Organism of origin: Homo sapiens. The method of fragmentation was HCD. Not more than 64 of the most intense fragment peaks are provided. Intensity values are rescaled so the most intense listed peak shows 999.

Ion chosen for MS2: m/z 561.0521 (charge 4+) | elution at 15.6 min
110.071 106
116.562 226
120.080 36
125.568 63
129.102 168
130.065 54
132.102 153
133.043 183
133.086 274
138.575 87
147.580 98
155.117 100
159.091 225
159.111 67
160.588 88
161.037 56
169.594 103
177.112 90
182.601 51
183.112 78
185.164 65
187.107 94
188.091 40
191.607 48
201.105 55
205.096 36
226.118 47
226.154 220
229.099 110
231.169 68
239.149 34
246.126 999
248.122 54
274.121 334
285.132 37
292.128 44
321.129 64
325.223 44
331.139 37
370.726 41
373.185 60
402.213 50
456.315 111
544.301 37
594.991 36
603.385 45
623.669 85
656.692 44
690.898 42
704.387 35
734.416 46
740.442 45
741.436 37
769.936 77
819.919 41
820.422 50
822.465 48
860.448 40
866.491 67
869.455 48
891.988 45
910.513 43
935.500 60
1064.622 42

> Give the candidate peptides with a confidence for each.
C(cam)LVSGWGTTKSPQVHFPKVL
Posterior probability: 0.99

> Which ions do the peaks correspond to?
110.07,imm H
120.08,imm F
132.10,y1
133.04,a1
159.09,imm W
159.11,int. VS-28
187.11,int. VS
226.12,int. PQ
226.15,int. PK
231.17,y2
246.13,a2
274.12,b2
285.13,int. HF
325.22,int. PKV
331.14,int. SGW
370.73,y6^2+
373.19,b3
456.32,y4
603.39,y5
623.67,y17^3+
656.69,y18^3+
690.90,y12^2+
740.44,y6
769.94,y14^2+
1064.62,y9

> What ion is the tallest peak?
The peak at m/z 246.126 is the ion a2, which here means the first 2 residues (CL), charge 1+, minus CO.

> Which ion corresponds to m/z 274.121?
The annotation at m/z 274.121 is b2, which stands for the first 2 residues (CL), charge 1+.

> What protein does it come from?
Kallikrein-5 (KLK5, Q9Y337), residues 185 to 204.